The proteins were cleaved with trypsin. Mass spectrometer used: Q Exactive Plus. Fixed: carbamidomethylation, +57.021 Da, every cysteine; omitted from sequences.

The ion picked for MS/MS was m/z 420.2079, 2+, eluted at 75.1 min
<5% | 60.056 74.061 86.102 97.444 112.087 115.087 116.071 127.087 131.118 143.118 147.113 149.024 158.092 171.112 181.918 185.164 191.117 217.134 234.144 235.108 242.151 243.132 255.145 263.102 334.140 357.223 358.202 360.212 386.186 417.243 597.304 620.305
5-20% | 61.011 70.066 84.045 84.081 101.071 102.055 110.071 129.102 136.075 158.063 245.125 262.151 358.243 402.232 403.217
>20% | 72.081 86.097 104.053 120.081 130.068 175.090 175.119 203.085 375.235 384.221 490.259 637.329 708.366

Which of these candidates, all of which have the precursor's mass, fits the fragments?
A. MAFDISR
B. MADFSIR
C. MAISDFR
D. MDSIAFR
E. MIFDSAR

Answer: A
For the b and y ions, the match counts are 7 for A, 5 for B, 4 for C, 2 for D and 2 for E.

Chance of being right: 0.99
Ions assigned:
175.119 y1
104.053 M immonium
86.097 L/I immonium
637.329 y5
175.090 a2
120.081 F immonium
375.235 y3
708.366 y6
490.259 y4
203.085 b2
245.125 y2-NH3
262.151 y2
158.092 y1-NH3
112.087 R-NH3 immonium
263.102 int FD
357.223 y3-H2O
235.108 int FD-CO
620.305 y5-NH3
334.140 int AFD